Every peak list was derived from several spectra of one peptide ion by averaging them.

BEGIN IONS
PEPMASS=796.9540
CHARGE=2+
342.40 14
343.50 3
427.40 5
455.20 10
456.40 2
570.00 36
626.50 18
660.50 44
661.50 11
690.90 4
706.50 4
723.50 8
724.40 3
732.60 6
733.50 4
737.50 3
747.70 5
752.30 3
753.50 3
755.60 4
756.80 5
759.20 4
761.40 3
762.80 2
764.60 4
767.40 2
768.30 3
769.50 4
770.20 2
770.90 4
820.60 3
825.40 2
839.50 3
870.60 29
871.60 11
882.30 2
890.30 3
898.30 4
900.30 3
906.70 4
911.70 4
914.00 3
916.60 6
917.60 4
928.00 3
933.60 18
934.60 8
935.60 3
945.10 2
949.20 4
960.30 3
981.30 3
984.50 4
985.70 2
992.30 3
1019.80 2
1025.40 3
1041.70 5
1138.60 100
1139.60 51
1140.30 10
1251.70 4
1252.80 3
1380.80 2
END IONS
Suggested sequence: IVEIPGNPLPSLSRT
Conf.: 99%
Modified residues: none; Explained intensity: 75%; Order not fixed by the main ion series: I1-V2, G6-N7, P10-T15
Peak labels:
- y11, 1138.60
- y11 iso1, 1139.60
- y6, 660.50
- y11++, 570.00
- y8, 870.60
- b9, 933.60
- y12++, 626.50
- b3, 342.40
- y8 iso1, 871.60
- y6 iso1, 661.50
- b4, 455.20
- b9 iso1, 934.60
- b7, 723.50
- b9-NH3, 916.60
- a4, 427.40
- y10, 1041.70
- b9-NH3 iso1, 917.60
- y12, 1251.70
- b7-NH3, 706.50
- y7-H2O, 755.60
- b7 iso1, 724.40
- y12 iso1, 1252.80
- b8, 820.60
- y13, 1380.80
- b4 iso1, 456.40

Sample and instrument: The sample is from Schizosaccharomyces pombe. Frag. method: CID. Fragment m/z values are accurate only to about 0.5.